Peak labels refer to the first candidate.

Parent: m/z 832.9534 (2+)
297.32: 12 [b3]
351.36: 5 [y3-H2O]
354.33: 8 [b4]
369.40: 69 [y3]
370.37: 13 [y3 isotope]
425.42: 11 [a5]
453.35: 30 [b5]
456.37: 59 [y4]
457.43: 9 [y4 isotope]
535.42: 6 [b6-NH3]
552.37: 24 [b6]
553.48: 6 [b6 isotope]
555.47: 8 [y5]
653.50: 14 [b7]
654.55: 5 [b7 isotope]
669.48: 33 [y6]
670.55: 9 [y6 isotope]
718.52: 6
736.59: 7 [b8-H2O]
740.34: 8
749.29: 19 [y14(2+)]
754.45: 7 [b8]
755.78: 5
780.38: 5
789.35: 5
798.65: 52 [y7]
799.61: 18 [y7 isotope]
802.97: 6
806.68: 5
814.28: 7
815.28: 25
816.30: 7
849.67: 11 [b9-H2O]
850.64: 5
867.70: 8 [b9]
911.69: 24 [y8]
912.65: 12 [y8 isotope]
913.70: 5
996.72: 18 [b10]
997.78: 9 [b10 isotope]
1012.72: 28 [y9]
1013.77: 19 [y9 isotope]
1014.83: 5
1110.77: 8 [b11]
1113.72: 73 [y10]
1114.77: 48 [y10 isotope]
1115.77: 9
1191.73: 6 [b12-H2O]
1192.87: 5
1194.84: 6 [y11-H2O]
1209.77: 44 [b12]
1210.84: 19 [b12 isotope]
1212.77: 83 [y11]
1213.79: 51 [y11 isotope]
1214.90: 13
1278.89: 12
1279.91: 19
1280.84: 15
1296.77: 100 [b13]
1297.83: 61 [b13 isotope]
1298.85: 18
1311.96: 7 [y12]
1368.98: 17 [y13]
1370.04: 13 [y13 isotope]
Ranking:
1. PAQGVVTTLENVSPPR, 0.90
Bond coverage: 12 of 15; Order not fixed by the main ion series: P1-A2, P14-R16

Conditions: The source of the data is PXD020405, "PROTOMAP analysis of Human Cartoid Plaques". The sample analysed here came from Homo sapiens. Enzymatic digestion was performed using trypsin. Tandem mass spectra were obtained by CID. Low-resolution MS/MS; allow 0.5 m/z on fragment masses.